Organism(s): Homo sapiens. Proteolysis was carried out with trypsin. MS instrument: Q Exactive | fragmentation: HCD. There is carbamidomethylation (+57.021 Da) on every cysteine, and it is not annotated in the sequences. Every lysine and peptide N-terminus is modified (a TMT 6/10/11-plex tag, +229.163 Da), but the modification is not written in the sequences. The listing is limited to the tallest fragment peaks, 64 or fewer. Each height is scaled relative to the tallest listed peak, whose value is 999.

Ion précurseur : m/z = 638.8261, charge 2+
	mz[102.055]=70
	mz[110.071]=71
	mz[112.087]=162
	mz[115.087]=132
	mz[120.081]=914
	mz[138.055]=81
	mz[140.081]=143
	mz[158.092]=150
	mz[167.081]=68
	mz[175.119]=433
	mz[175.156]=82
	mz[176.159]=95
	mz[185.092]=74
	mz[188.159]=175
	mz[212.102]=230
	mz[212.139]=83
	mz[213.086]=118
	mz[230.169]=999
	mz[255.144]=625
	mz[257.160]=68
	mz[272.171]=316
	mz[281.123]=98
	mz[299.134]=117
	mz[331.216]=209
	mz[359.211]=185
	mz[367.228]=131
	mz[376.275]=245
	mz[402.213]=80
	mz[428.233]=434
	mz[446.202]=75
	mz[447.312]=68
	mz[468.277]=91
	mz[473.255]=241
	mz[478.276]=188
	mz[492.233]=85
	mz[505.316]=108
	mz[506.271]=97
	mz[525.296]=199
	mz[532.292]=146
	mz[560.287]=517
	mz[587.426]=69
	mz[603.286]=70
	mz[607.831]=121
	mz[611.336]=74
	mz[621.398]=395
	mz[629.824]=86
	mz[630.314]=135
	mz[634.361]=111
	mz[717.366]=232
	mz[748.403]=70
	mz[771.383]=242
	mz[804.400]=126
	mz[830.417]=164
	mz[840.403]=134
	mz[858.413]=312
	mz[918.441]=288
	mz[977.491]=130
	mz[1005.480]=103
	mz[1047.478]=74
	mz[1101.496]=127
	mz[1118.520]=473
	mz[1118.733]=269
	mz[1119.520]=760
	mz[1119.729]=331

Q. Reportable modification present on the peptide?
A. Nope.

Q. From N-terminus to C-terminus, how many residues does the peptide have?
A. 9 residues.

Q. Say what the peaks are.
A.
175.119 y1 +R
272.171 y2 +P
506.271 y4 +SF
717.366 y6 +PN
804.400 y7 +S
918.441 y8 +N
359.211 b1 +E
473.255 b2 +N
560.287 b3 +S
771.383 b5 +PN
858.413 b6 +S
1005.480 b7 +F
158.092 y1-NH3
255.144 y2-NH3
402.213 y3-NH3
603.286 y5-NH3
840.403 b6-H2O
331.216 a1
532.292 a3
830.417 a6
977.491 a7
629.824 p-H2O++
630.314 p-NH3++
167.081 internal SP-H2O
185.092 internal SP
212.102 internal PN
281.123 internal NSP-H2O
299.134 internal NSP
446.202 internal PNSF
102.055 imm E
112.087 imm R-NH3
120.081 imm F
230.169 tag ion

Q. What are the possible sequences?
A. ENSPNSFPR
Chance of being right: 0.99

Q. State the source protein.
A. RAB11-binding protein RELCH (RELCH, Q9P260), residues 451 to 459.